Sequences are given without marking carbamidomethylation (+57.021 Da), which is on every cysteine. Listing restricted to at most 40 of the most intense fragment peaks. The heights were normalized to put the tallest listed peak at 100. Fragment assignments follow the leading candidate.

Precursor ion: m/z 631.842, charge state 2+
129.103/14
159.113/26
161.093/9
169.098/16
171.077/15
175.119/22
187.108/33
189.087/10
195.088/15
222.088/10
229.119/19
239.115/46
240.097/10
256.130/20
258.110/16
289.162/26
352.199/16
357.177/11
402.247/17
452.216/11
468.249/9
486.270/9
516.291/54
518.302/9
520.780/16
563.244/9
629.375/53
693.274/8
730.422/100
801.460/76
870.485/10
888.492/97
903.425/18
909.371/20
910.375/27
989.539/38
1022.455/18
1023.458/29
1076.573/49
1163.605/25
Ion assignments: 175.119 y1 +R; 402.247 y4 +GGL; 516.291 y5 +N; 629.375 y6 +I; 730.422 y7 +T; 801.460 y8 +A; 888.492 y9 +S; 989.539 y10 +T; 1076.573 y11 +S; 1163.605 y12 +S; 187.108 b2 +VS; 870.485 y9-H2O; 486.270 y10-H2O++; 169.098 b2-H2O; 256.130 b3-H2O; 357.177 b4-H2O; 159.113 a2; 161.093 int. ST-CO; 171.077 int. ST-H2O; 189.087 int. ST
Possible peptides: {"VSSTSATINGGLR": "confident, 99%"}
Mods: none | Chemical formula: C51H91N17O20 | Calculated mass: 1261.6626 Da | Matched intensity: 67% | Protein: Villin-like protein (VILL, O15195) | Position in protein: 785-797 | Observed mass: 1261.669 Da

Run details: The biological source of the sample is Homo sapiens. Fragmentation = HCD.